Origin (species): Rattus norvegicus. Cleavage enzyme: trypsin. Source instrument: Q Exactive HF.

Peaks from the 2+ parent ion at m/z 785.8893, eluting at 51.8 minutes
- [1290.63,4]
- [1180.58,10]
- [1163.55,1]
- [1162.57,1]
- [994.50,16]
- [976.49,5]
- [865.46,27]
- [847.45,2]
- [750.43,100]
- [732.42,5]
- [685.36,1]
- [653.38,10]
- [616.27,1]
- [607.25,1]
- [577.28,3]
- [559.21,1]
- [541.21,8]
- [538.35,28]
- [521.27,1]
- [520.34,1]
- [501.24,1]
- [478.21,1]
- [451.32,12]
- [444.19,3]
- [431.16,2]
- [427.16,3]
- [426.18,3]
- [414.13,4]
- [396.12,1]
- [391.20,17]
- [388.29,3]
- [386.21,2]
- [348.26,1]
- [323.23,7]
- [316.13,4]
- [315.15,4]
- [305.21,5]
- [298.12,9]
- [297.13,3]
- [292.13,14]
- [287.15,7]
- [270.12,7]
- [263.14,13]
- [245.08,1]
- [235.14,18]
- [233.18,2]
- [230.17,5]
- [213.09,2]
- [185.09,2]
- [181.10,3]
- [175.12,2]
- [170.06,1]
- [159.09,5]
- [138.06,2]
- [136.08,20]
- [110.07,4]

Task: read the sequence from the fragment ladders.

The neutral mass is 1569.764 Da for the 2+ precursor at m/z 785.8893.

With water plus a proton (19.018) as the starting point, the y ladder from the C-terminus reads:
y1 451.32: +432.30 = K(+304.21)
y2 538.35: +87.03 = S
y3 653.38: +115.03 = D
y4 750.43: +97.05 = P
y5 865.46: +115.03 = D
y6 994.50: +129.04 = E
y7 1180.58: +186.08 = W
Interval from the last y ion to the full peptide (MH+): 390.19 = a gap, left open

Beginning at a proton (1.007), read the b ions from the N-terminus:
b2 263.14: +262.13 = a mass that would fit V + Y
b3 391.20: +128.06 = Q
b4 577.28: +186.08 = W

From these steps alone: {262.13}QWEDPDSK[TMTpro].

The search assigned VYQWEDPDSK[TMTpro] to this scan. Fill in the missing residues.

VY weighs 262.132, for the gap of 262.13.
Calculated mass 1569.764 Da; observed 1569.764 Da.

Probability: 99%
Explained peaks: 136.08 Y immonium | 159.09 W immonium | 185.09 int(DP-CO) | 213.09 int(DP) | 235.14 a2 | 245.08 int(ED) | 263.14 b2 | 287.15 int(QW-CO) | 292.13 int(YQ) | 298.12 int(WE-H2O) | 305.21 intact tag | 315.15 int(QW) | 316.13 int(WE) | 391.20 b3 | 426.18 int(QWE-H2O) | 431.16 int(WED) | 444.19 int(QWE) | 451.32 y1 | 478.21 int(YQW) | 520.34 y2-H2O | 538.35 y2 | 559.21 int(QWED) | 577.28 b4 | 607.25 int(YQWE) | 653.38 y3 | 732.42 y4-H2O | 750.43 y4 | 847.45 y5-H2O | 865.46 y5 | 976.49 y6-H2O | 994.50 y6 | 1162.57 y7-H2O | 1163.55 y7-NH3 | 1180.58 y7 | 1290.63 y8-H2O